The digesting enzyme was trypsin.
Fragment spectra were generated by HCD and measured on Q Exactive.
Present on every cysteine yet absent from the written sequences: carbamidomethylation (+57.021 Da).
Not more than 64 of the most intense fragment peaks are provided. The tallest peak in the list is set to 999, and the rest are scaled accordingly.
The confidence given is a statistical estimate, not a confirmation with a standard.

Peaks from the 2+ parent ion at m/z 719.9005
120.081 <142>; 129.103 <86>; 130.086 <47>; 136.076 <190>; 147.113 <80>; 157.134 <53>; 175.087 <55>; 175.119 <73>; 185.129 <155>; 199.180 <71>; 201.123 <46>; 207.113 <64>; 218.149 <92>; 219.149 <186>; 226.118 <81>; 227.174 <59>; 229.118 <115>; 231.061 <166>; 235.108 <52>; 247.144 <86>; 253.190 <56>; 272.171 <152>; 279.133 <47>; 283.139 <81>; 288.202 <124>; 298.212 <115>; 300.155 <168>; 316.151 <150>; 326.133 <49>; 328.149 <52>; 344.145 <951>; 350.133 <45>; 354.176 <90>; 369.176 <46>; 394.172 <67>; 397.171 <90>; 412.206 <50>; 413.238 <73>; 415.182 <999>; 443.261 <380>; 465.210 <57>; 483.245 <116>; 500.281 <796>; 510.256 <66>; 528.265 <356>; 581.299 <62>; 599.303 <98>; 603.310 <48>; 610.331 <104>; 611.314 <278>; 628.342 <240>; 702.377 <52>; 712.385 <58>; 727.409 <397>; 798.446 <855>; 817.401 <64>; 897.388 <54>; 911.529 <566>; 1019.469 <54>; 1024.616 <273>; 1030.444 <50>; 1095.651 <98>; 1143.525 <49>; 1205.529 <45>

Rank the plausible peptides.
1. DDLALIAVQGPQAK (confidence 0.99)

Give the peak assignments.
129.103 y1-H2O | 130.086 y1-NH3 | 147.113 y1 | 157.134 int LA-CO | 185.129 int LA | 199.180 int LI-CO | 201.123 y2-NH3 | 218.149 y2 | 226.118 int PQ | 227.174 int LI | 229.118 int DL | 231.061 b2 | 283.139 int QGP | 298.212 int LAL | 300.155 int DLA | 316.151 a3 | 326.133 b3-H2O | 344.145 b3 | 354.176 int GPQA | 397.171 b4-H2O | 413.238 int DLAL | 415.182 b4 | 443.261 y4 | 500.281 y5 | 510.256 b5-H2O | 528.265 b5 | 611.314 y6-NH3 | 628.342 y6 | 712.385 b7 | 727.409 y7 | 798.446 y8 | 911.529 y9 | 1024.616 y10 | 1095.651 y11

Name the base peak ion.
Ion: b4. m/z: 415.182. Corresponds to the first 4 residues (DDLA), charge 1+.

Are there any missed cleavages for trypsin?
Count: 0.

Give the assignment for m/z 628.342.
The signal at m/z 628.342 corresponds to y6, namely the last 6 residues (QGPQAK), charge 1+.